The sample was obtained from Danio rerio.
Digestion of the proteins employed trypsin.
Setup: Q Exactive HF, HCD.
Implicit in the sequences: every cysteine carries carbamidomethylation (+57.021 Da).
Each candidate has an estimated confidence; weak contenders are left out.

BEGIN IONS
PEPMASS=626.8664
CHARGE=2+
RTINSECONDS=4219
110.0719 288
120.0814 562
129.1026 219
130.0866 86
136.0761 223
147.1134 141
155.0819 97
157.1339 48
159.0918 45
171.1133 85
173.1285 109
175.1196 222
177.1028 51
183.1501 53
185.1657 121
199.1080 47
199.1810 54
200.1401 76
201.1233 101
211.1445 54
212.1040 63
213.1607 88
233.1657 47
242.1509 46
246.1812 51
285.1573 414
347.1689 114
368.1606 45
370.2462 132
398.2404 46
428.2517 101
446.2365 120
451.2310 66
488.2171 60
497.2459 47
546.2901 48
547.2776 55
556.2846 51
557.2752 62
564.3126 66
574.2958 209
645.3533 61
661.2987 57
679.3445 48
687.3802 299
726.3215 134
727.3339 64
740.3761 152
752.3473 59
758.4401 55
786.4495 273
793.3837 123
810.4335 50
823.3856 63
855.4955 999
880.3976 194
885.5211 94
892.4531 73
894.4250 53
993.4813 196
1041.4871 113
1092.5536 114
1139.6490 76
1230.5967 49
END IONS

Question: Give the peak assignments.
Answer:
y1 +R: 175.1196
y4 +EEL: 546.2901
y5 +V: 645.3533
y6 +L: 758.4401
y7 +P: 855.4955
y7^2: 428.2517
y10 +GNL: 1139.6490
b2 +IG: 171.1133
b3 +N: 285.1573
b4 +L: 398.2404
a4: 370.2462

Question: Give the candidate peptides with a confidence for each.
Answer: IGNLPLVEELR (prob. 99%)
Likely also present: THPNFEPGLVVLQVGDR (3+), giving y3 347.1689, y4 446.2365, y5 574.2958, y6 687.3802, b6 726.3215, y7 786.4495, b8 880.3976, y8 885.5211, b9 993.4813, b10 1092.5536